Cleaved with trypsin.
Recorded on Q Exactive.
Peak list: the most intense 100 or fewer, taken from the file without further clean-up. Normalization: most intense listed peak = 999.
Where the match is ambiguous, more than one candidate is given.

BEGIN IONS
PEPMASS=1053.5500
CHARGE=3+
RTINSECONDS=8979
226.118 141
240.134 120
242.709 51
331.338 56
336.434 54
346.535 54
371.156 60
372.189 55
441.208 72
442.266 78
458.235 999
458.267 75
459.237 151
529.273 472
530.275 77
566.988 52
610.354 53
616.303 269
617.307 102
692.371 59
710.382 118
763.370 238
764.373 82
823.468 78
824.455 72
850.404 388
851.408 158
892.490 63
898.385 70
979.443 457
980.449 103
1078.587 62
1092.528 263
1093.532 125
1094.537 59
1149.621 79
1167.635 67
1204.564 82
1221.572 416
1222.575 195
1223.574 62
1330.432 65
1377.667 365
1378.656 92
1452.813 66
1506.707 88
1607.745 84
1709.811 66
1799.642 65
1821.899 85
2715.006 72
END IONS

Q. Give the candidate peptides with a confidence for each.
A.
1. ASVNPQLLSSVAGLLTTEGVEIESFSAPADR, 0.99

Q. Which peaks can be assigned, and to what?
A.
m/z 226.118: PQ internal
m/z 240.134: b3-H2O
m/z 372.189: b4
m/z 441.208: y4-NH3
m/z 442.266: QLLS internal
m/z 458.235: y4
m/z 459.237: y4 13C
m/z 529.273: y5
m/z 530.275: y5 13C
m/z 616.303: y6
m/z 617.307: y6 13C
m/z 692.371: b7-H2O
m/z 710.382: b7
m/z 763.370: y7
m/z 764.373: y7 13C
m/z 823.468: b8
m/z 850.404: y8
m/z 851.408: y8 13C
m/z 892.490: b9-H2O
m/z 979.443: y9
m/z 980.449: y9 13C
m/z 1078.587: b11-H2O
m/z 1092.528: y10
m/z 1093.532: y10 13C
m/z 1094.537: y10 13C2
m/z 1149.621: b12-H2O
m/z 1167.635: b12
m/z 1221.572: y11
m/z 1222.575: y11 13C
m/z 1223.574: y11 13C2
m/z 1377.667: y13
m/z 1506.707: y14
m/z 1607.745: y15
m/z 1821.899: y17